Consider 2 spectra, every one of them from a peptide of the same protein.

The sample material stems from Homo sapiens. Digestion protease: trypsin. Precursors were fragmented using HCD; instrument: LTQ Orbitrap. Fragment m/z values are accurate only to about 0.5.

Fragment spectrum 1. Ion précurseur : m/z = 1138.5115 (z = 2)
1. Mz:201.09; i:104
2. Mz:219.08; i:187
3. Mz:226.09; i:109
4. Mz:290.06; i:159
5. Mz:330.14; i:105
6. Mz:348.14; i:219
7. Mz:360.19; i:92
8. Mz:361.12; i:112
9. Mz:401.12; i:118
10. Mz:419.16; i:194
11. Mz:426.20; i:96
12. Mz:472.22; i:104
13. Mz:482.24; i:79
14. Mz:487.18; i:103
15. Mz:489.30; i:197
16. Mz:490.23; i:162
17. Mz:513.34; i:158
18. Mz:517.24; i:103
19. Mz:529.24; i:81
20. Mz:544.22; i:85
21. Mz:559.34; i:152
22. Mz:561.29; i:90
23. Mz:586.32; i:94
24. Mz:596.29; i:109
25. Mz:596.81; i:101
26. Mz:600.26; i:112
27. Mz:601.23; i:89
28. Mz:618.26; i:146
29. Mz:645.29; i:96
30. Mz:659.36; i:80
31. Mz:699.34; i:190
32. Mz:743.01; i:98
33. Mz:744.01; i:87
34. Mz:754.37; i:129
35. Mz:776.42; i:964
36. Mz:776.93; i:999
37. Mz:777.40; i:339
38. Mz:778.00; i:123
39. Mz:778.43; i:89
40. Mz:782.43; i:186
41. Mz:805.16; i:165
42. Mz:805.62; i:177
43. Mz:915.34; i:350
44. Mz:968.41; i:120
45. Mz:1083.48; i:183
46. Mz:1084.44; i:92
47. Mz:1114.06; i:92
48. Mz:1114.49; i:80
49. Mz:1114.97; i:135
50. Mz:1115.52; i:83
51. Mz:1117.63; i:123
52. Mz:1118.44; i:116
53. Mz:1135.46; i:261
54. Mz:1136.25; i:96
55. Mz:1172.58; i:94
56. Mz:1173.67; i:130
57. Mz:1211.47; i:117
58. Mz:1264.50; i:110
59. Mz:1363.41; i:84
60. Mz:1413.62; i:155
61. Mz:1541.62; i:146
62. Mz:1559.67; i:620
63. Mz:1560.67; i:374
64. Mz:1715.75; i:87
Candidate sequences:
* SIM(ox)AAAGVPVVEGYHGEDQSDQ, 0.99
Fragment assignments:
1. Mz:201.09; i:104; ann:b2+
2. Mz:219.08; i:187; ann:none
3. Mz:226.09; i:109; ann:none
4. Mz:290.06; i:159; ann:none
5. Mz:330.14; i:105; ann:b3-H2O+
6. Mz:348.14; i:219; ann:b3+
7. Mz:360.19; i:92; ann:none
8. Mz:361.12; i:112; ann:none
9. Mz:401.12; i:118; ann:b4-H2O+
10. Mz:419.16; i:194; ann:b4+
11. Mz:426.20; i:96; ann:none
12. Mz:472.22; i:104; ann:b5-H2O+
13. Mz:482.24; i:79; ann:none
14. Mz:487.18; i:103; ann:none
15. Mz:489.30; i:197; ann:none
16. Mz:490.23; i:162; ann:b5+
17. Mz:513.34; i:158; ann:none
18. Mz:517.24; i:103; ann:none
19. Mz:529.24; i:81; ann:none
20. Mz:544.22; i:85; ann:none
21. Mz:559.34; i:152; ann:none
22. Mz:561.29; i:90; ann:b6+
23. Mz:586.32; i:94; ann:none
24. Mz:596.29; i:109; ann:none
25. Mz:596.81; i:101; ann:none
26. Mz:600.26; i:112; ann:b7-H2O+
27. Mz:601.23; i:89; ann:none
28. Mz:618.26; i:146; ann:b7+
29. Mz:645.29; i:96; ann:none
30. Mz:659.36; i:80; ann:none
31. Mz:699.34; i:190; ann:b8-H2O+
32. Mz:743.01; i:98; ann:none
33. Mz:744.01; i:87; ann:none
34. Mz:754.37; i:129; ann:none
35. Mz:776.42; i:964; ann:none
36. Mz:776.93; i:999; ann:none
37. Mz:777.40; i:339; ann:none
38. Mz:778.00; i:123; ann:none
39. Mz:778.43; i:89; ann:none
40. Mz:782.43; i:186; ann:none
41. Mz:805.16; i:165; ann:none
42. Mz:805.62; i:177; ann:none
43. Mz:915.34; i:350; ann:y8+
44. Mz:968.41; i:120; ann:none
45. Mz:1083.48; i:183; ann:none
46. Mz:1084.44; i:92; ann:none
47. Mz:1114.06; i:92; ann:none
48. Mz:1114.49; i:80; ann:none
49. Mz:1114.97; i:135; ann:none
50. Mz:1115.52; i:83; ann:none
51. Mz:1117.63; i:123; ann:none
52. Mz:1118.44; i:116; ann:none
53. Mz:1135.46; i:261; ann:y10+
54. Mz:1136.25; i:96; ann:none
55. Mz:1172.58; i:94; ann:none
56. Mz:1173.67; i:130; ann:none
57. Mz:1211.47; i:117; ann:none
58. Mz:1264.50; i:110; ann:y11+
59. Mz:1363.41; i:84; ann:y12+
60. Mz:1413.62; i:155; ann:none
61. Mz:1541.62; i:146; ann:y14-H2O+
62. Mz:1559.67; i:620; ann:y14+
63. Mz:1560.67; i:374; ann:y14+ M+1
64. Mz:1715.75; i:87; ann:y16+

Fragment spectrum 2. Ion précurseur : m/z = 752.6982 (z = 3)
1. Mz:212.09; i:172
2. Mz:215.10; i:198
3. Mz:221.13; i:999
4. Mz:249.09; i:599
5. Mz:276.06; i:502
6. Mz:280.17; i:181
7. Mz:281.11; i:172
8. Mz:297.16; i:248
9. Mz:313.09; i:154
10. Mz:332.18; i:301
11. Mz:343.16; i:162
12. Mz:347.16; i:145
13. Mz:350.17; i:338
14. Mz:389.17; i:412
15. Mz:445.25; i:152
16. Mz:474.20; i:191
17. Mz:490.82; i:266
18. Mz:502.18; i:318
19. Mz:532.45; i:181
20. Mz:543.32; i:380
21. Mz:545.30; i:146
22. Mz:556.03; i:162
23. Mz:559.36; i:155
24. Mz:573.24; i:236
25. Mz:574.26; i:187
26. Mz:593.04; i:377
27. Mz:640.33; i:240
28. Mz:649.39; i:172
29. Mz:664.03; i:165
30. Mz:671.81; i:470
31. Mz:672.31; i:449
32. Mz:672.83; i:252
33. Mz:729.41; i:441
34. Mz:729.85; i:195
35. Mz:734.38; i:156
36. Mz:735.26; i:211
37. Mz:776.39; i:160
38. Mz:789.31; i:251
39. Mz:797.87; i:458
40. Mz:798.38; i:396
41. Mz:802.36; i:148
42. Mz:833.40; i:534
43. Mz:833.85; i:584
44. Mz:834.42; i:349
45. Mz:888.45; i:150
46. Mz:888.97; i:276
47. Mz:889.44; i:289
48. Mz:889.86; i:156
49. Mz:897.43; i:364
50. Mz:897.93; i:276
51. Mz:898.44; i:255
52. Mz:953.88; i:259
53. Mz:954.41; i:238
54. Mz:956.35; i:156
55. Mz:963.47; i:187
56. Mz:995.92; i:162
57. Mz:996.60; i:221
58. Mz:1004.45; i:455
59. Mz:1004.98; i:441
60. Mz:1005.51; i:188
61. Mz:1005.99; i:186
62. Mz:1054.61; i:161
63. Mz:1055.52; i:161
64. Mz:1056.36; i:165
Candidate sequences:
* TFTLQAHDQFSPFSSSSGRR, 0.99
Fragment assignments:
1. Mz:212.09; i:172; ann:none
2. Mz:215.10; i:198; ann:none
3. Mz:221.13; i:999; ann:a2+
4. Mz:249.09; i:599; ann:b2+
5. Mz:276.06; i:502; ann:none
6. Mz:280.17; i:181; ann:none
7. Mz:281.11; i:172; ann:none
8. Mz:297.16; i:248; ann:none
9. Mz:313.09; i:154; ann:none
10. Mz:332.18; i:301; ann:none
11. Mz:343.16; i:162; ann:none
12. Mz:347.16; i:145; ann:none
13. Mz:350.17; i:338; ann:b3+
14. Mz:389.17; i:412; ann:none
15. Mz:445.25; i:152; ann:b4-H2O+
16. Mz:474.20; i:191; ann:none
17. Mz:490.82; i:266; ann:y9++
18. Mz:502.18; i:318; ann:none
19. Mz:532.45; i:181; ann:y14+++
20. Mz:543.32; i:380; ann:none
21. Mz:545.30; i:146; ann:y5-NH3+
22. Mz:556.03; i:162; ann:none
23. Mz:559.36; i:155; ann:none
24. Mz:573.24; i:236; ann:b5-H2O+
25. Mz:574.26; i:187; ann:none
26. Mz:593.04; i:377; ann:none
27. Mz:640.33; i:240; ann:none
28. Mz:649.39; i:172; ann:y6+
29. Mz:664.03; i:165; ann:none
30. Mz:671.81; i:470; ann:y12++
31. Mz:672.31; i:449; ann:none
32. Mz:672.83; i:252; ann:none
33. Mz:729.41; i:441; ann:y13++
34. Mz:729.85; i:195; ann:none
35. Mz:734.38; i:156; ann:none
36. Mz:735.26; i:211; ann:none
37. Mz:776.39; i:160; ann:none
38. Mz:789.31; i:251; ann:none
39. Mz:797.87; i:458; ann:y14++
40. Mz:798.38; i:396; ann:none
41. Mz:802.36; i:148; ann:none
42. Mz:833.40; i:534; ann:none
43. Mz:833.85; i:584; ann:y15++
44. Mz:834.42; i:349; ann:none
45. Mz:888.45; i:150; ann:none
46. Mz:888.97; i:276; ann:none
47. Mz:889.44; i:289; ann:none
48. Mz:889.86; i:156; ann:none
49. Mz:897.43; i:364; ann:y16++
50. Mz:897.93; i:276; ann:none
51. Mz:898.44; i:255; ann:none
52. Mz:953.88; i:259; ann:y17++
53. Mz:954.41; i:238; ann:none
54. Mz:956.35; i:156; ann:none
55. Mz:963.47; i:187; ann:b18++ or y9-NH3+
56. Mz:995.92; i:162; ann:none
57. Mz:996.60; i:221; ann:none
58. Mz:1004.45; i:455; ann:y18++
59. Mz:1004.98; i:441; ann:none
60. Mz:1005.51; i:188; ann:none
61. Mz:1005.99; i:186; ann:none
62. Mz:1054.61; i:161; ann:none
63. Mz:1055.52; i:161; ann:none
64. Mz:1056.36; i:165; ann:none

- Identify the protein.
  Methylcrotonoyl-CoA carboxylase subunit alpha, mitochondrial (MCCC1, Q96RQ3).

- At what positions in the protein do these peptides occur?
  SIMAAAGVPVVEGYHGEDQSDQ (168-189), TFTLQAHDQFSPFSSSSGRR (525-544).

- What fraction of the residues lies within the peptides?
  Coverage 6% (42/725 residues).